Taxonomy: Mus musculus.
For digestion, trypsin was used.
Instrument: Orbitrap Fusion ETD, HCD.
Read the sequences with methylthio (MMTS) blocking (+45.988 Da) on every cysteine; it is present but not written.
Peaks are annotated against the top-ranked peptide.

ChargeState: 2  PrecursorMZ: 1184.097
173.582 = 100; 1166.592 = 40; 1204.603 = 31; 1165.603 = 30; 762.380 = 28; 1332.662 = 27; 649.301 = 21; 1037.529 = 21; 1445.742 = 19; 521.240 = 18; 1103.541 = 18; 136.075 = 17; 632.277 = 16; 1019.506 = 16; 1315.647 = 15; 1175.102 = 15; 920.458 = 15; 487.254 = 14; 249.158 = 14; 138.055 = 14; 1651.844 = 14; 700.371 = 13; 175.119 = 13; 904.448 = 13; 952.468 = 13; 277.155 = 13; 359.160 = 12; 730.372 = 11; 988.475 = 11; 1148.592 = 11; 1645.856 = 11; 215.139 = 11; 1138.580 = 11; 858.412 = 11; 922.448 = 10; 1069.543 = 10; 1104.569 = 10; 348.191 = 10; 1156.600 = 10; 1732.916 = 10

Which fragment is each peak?
136.075,imm Y
249.158,a2
277.155,b2
348.191,b3
521.240,y4
632.277,y5-NH3
649.301,y5
762.380,y6
904.448,b9-H2O
922.448,b9
1103.541,y9
1175.102,parent-H2O++
1204.603,y10
1315.647,y11-NH3
1332.662,y11
1445.742,y12
1645.856,y14
1732.916,y15

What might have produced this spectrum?
YLATADSSLLQTNNLLQQMDK
Est. probability: 0.99

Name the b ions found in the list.
b2, b3 and b9.

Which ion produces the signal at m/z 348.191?
m/z 348.191, ion b3, the first 3 residues (YLA), charge 1+.